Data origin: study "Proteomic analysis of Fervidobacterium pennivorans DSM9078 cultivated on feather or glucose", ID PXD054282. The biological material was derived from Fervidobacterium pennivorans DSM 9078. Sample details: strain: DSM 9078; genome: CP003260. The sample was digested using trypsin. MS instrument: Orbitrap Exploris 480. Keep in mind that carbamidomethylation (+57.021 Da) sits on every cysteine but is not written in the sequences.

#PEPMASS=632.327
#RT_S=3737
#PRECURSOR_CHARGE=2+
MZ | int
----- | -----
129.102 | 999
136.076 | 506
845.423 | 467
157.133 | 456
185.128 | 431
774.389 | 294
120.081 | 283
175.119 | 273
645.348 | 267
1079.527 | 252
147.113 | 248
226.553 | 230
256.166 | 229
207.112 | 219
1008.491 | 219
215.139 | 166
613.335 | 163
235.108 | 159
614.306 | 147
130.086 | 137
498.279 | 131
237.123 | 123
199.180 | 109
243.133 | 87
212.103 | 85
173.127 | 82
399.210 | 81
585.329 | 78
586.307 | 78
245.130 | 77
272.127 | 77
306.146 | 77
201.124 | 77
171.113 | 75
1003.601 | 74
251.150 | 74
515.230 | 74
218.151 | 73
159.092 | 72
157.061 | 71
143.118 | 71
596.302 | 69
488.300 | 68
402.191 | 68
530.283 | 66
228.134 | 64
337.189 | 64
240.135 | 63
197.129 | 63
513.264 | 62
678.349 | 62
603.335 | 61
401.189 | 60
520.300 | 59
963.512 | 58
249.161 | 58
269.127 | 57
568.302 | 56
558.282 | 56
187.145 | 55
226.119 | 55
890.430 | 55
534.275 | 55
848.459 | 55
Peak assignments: 120.081 [imm. F]; 136.076 [imm. Y]; 157.133 [a2]; 175.119 [y1]; 185.128 [b2]; 207.112 [int(AY-CO)]; 235.108 [int(AY)]; 256.166 [b3]; 306.146 [int(AYA)]; 399.210 [y3]; 498.279 [y4]; 645.348 [y5]; 774.389 [y6]; 845.423 [y7]; 1008.491 [y8]; 1079.527 [y9]
Best hit: AIAYAEFVH[Oxidation]AR
Est. probability: 75%
Precursor neutral mass: 1262.639 Da